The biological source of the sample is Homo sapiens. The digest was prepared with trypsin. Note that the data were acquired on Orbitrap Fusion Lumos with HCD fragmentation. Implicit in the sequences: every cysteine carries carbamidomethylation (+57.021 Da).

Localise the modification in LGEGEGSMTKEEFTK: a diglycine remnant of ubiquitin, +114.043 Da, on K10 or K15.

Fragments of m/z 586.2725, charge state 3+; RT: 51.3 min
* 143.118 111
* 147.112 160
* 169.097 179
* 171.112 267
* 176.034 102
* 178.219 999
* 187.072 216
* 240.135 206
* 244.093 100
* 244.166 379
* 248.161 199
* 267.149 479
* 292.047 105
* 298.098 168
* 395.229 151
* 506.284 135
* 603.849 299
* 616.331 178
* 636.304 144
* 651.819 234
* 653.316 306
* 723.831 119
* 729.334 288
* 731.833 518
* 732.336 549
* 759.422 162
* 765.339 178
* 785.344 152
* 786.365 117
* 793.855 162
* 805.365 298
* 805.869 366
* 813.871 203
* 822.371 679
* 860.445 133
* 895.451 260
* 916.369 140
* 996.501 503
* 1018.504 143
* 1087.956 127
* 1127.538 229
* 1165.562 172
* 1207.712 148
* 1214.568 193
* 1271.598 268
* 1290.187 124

Ion evidence (y2 at 248.161, y5 at 653.316 and b14(2+) at 805.869) fits K10, not K15. Site assignment: K10 (LGEGEGSMTK(gg)EEFTK).

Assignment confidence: 99%
Peak annotations:
143.12: a2
147.11: y1
171.11: b2
244.09: internal GEG
248.16: y2
395.23: y3
636.30: y10(2+)
653.32: y5
729.33: y12(2+)
785.34: y13-NH3(2+)
793.86: y13(2+)
805.87: b14(2+)
822.37: y14(2+)
895.45: y6
996.50: y7
1127.54: y8
1214.57: y9
1271.60: y10